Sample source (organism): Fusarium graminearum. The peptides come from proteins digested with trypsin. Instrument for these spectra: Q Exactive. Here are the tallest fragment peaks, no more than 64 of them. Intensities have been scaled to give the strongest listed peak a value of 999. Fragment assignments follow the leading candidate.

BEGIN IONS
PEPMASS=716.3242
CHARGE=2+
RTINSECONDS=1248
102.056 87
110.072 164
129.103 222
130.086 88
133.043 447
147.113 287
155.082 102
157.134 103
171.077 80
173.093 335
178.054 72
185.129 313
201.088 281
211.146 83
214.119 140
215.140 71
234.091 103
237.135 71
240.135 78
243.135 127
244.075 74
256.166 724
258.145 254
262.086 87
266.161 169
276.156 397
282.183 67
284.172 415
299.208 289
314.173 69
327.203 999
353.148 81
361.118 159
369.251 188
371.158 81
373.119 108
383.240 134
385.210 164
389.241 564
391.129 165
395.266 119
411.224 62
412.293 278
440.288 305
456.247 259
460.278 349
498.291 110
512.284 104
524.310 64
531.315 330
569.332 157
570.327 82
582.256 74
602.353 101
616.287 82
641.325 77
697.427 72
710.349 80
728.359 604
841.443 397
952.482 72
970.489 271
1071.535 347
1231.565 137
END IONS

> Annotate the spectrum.
* 728.359 = y6
* 133.043 = Imm-C(cam)
* 284.172 = y2
* 841.443 = y7
* 1071.535 = y9
* 173.093 = a2
* 147.113 = y1
* 201.088 = b2
* 970.489 = y8
* 129.103 = y1-H2O
* 266.161 = y2-H2O
* 391.129 = int. EC(+57.02)T
* 110.072 = Imm-H
* 361.118 = b3
* 1231.565 = y10
* 383.240 = y3
* 373.119 = int. EC(+57.02)T-H2O
* 512.284 = y4
* 130.086 = y1-NH3
* 102.056 = Imm-E
* 616.287 = y10++
* 710.349 = y6-H2O
* 641.325 = y5
* 952.482 = y8-H2O

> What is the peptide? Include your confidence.
AEC(+57.02)TEISEEVHK
Confidence: 99%

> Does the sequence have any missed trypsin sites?
It has none.